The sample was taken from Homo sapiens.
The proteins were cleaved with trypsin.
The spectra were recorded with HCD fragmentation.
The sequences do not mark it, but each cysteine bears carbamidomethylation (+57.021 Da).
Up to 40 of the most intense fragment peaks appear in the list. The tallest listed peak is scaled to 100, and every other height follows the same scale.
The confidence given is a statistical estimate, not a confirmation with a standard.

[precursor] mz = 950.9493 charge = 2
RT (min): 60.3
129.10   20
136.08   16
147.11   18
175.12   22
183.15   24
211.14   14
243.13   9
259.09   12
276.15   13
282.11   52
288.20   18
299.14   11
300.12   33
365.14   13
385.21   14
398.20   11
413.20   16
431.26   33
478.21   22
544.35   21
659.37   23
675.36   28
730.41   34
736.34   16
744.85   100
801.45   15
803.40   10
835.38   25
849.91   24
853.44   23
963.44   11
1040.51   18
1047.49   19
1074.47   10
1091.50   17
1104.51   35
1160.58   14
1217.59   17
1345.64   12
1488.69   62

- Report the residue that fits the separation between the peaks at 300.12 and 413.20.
  Difference 113.08, in line with leucine or isoleucine (L/I) (residue mass 113.08).

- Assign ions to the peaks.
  [(147.11, "y1"), (276.15, "y2"), (478.21, "y4"), (835.38, "y8"), (963.44, "y9"), (1091.50, "y10"), (1488.69, "y14"), (744.85, "y14²⁺"), (849.91, "y16²⁺"), (300.12, "b3"), (413.20, "b4"), (129.10, "y1-H2O"), (1074.47, "y10-NH3"), (736.34, "y14-NH3²⁺"), (282.11, "b3-H2O"), (385.21, "a4"), (183.15, "internal PL-CO"), (211.14, "internal PL"), (299.14, "internal PSN"), (398.20, "internal PSNV")]

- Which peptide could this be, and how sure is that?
  DSPLPSNVQQGSNVSDEK
Estimated probability: 0.99

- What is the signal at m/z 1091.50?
  At m/z 1091.50: y10, corresponding to the last 10 residues (QQGSNVSDEK), charge 1+.

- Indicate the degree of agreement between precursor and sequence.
  Referenced to the computed m/z of 950.9478, the error is +1.6 ppm.

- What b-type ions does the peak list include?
  b3 and b4.

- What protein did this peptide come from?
  TBC1 domain family member 8B (TBC1D8B, Q0IIM8), residues 717 to 734.